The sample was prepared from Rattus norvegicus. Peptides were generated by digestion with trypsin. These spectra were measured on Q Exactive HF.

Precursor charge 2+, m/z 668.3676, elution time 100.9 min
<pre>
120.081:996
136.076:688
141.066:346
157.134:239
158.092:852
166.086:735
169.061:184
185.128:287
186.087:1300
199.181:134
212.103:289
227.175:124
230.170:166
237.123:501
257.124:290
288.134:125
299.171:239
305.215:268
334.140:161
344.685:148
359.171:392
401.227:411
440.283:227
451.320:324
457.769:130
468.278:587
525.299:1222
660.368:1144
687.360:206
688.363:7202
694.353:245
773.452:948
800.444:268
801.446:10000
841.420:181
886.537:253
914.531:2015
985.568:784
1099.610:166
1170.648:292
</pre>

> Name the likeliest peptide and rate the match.
(+304.21)-YGYLLANAF
Probability correct: 99%
Other candidates: n/a

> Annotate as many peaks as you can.
120.081 imm F
136.076 imm Y
157.134 int. LA-28
158.092 int. AN-28
166.086 y1
185.128 int. LA
186.087 int. AN
199.181 int. LL-28
227.175 int. LL
237.123 y2
257.124 int. ANA
299.171 int. LAN
305.215 whole tag
334.140 y3-17
440.283 a1
468.278 b1
525.299 b2
660.368 a3
688.363 b3
773.452 a4
801.446 b4
886.537 a5
914.531 b5
985.568 b6
1099.610 b7
1170.648 b8

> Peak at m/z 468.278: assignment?
m/z 468.278, ion b1, the first residue (Y), charge 1+.